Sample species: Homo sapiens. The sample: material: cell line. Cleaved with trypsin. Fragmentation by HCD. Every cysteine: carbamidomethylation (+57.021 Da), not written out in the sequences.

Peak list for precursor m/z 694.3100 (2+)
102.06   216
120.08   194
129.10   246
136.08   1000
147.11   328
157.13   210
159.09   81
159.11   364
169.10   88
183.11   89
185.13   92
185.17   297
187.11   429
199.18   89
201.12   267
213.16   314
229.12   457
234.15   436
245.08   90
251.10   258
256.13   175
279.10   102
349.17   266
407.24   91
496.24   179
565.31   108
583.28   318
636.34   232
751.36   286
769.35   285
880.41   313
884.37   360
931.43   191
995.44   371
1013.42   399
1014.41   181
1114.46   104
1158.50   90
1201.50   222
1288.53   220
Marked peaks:
ion	m/z
y1+	147.11
y2+	234.15
y3+	349.17
y4+	496.24
y5+	583.28
y6+	769.35
y7+	884.37
y8+	1013.42
y9+	1114.46
y10+	1201.50
y11+	1288.53
b2+	187.11
y1-H2O+	129.10
b2-H2O+	169.10
b3-H2O+	256.13
a2+	159.11
internal-ED	245.08
imm. E	102.06
imm. F	120.08
imm. W	159.09
Sequences that fit:
1) VSSTEDWSFN[Deamidated]SK (prob. 90%)
PTMs: deamidation on N10
Monoisotopic mass: 1386.5939 Da
Precursor mass error: +8.3 ppm
Matched intensity: 50%
Backbone bonds with an ion: 11 of 11
Organism: Homo sapiens
Residues the ladder does not order: none